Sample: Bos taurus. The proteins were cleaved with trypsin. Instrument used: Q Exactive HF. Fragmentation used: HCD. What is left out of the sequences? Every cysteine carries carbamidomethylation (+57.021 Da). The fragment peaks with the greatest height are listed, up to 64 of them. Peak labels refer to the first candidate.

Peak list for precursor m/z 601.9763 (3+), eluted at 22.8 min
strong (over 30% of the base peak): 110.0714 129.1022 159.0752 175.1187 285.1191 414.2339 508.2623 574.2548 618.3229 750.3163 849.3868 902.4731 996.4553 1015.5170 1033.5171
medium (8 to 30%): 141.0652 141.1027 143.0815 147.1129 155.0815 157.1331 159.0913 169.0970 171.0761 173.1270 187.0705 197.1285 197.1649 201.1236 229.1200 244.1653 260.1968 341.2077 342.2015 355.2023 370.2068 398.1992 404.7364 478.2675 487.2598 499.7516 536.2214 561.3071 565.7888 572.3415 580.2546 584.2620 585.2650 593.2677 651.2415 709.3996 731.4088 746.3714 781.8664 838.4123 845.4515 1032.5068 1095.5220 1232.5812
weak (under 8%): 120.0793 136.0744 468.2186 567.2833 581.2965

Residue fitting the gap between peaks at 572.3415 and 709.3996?
The step is 137.0581; histidine (H) has residue mass 137.0589 and matches it.

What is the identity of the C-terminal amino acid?
It is arginine (R).

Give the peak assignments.
m/z 110.0714: immonium H
m/z 120.0793: immonium F
m/z 141.1027: b3-H2O^2
m/z 175.1187: y1
m/z 355.2023: b7^2
m/z 404.7364: b8^2
m/z 478.2675: b9^2
m/z 536.2214: y4
m/z 572.3415: b6
m/z 709.3996: b7
m/z 750.3163: y6
m/z 781.8664: y14^2
m/z 838.4123: y15^2
m/z 849.3868: y7
m/z 996.4553: y8
m/z 1095.5220: y9
m/z 1232.5812: y10

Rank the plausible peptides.
KLGATTHVFVVDCSNR
Reliability: firm, 99%

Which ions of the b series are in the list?
b6, b7, b8 and b9.

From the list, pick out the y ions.
y1, y4, y6, y7, y8, y9, y10, y14 and y15.

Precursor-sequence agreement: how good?
Calculated m/z 601.9772 implies an error of -1.5 ppm.